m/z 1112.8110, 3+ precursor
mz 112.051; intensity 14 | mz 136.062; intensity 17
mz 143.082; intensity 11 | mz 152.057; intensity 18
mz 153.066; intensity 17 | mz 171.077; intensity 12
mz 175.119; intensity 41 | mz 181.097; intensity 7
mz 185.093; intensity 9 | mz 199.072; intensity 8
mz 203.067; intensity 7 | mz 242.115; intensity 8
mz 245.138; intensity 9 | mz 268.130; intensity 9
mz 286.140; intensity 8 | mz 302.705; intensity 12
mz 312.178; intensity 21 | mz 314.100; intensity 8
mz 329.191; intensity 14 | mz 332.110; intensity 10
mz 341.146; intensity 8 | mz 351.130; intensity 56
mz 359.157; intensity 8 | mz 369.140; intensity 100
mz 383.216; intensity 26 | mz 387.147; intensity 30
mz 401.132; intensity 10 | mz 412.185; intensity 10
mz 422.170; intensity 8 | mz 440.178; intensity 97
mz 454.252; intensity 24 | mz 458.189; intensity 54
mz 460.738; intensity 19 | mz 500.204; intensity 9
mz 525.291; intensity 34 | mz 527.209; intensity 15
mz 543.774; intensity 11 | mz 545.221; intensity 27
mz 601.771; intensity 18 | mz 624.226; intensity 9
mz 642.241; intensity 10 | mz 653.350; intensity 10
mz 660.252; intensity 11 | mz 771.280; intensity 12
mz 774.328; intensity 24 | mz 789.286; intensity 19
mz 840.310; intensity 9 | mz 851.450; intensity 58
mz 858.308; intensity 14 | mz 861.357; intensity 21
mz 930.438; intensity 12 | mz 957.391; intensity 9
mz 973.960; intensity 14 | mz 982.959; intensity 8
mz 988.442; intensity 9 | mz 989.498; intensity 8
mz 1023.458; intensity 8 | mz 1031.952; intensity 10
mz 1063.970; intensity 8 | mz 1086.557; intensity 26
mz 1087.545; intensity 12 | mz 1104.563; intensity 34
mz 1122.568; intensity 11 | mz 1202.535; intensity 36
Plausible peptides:
1. [Gln->pyro-Glu]-QSSTASDESVEAVSPTSSAGGTDPSS[Phospho]PTQAAAHR (95%)
Monoisotopic mass: 3335.4063 Da | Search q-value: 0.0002 | Protein's organism: Neurospora crassa | Observed mass: 3335.411 Da | Order taken from the database: Q1-S2, S3-A5, S9-V13, S14-D23, P24-S26, P27-T28
Peak annotations: 143.082 = int(AA); 171.077 = a2; 175.119 = y1; 185.093 = int(SP); 199.072 = b2; 203.067 = int(SD); 268.130 = int(SPT-H2O); 286.140 = int(SPT); 312.178 = y2; 314.100 = int(SDE-H2O); 332.110 = int(SDE); 369.140 = b4-H2O; 383.216 = y3; 440.178 = b5-H2O; 454.252 = y4; 458.189 = b5; 460.738 = y9-H3PO4++; 525.291 = y5; 527.209 = b6-H2O; 545.221 = b6; 601.771 = y11++; 642.241 = b7-H2O; 653.350 = y6; 660.252 = b7; 771.280 = b8-H2O; 789.286 = b8; 851.450 = y8; 858.308 = b9-H2O; 957.391 = b10-H2O; 982.959 = y21-H3PO4++; 1031.952 = y21++; 1104.563 = y11-H3PO4; 1202.535 = y11

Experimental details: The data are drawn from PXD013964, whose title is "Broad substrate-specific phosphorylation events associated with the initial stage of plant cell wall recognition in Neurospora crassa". The sample under study is from Neurospora crassa. Sample details: strain: FGSC 2489; genotype: wild type; medium: Vogel's salts, pre-grown on 2% sucrose; treatment: cellobiose; dose: 0.5%; time: 2 minute; extract: IMAC phosphopeptide enrichment. The proteins had been digested by trypsin. The instrument used was Q Exactive.